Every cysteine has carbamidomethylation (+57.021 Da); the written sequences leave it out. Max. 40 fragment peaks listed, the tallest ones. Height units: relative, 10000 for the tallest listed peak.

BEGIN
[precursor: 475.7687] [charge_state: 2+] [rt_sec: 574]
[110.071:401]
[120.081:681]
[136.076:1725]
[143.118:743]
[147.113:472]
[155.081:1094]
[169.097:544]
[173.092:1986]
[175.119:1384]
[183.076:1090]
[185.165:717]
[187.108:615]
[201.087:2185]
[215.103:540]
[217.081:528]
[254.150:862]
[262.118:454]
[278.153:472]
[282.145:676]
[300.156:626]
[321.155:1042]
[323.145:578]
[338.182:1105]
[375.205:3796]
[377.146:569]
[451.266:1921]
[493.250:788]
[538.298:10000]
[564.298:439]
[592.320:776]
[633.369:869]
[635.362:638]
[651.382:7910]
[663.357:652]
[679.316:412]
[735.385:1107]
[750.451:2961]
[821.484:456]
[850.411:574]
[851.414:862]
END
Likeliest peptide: EAVLSLYR, 0.99
Theoretical neutral mass: 949.5233 Da; Intensity explained: 65%; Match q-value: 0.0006; Neutral mass: 949.523 Da; Order taken from the database: none
Peaks accounted for:
136.08  immonium Y
173.09  a2
175.12  y1
183.08  b2-H2O
201.09  b2
282.15  b3-H2O
300.16  b3
321.16  y2-NH3
338.18  y2
451.27  y3
538.30  y4
633.37  y5-H2O
651.38  y5
750.45  y6
821.48  y7

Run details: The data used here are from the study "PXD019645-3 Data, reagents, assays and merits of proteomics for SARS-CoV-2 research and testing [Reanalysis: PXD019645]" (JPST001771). Conditions of this sample: material: cells. Protease for the digest: trypsin. Instrument used: Orbitrap Fusion Lumos.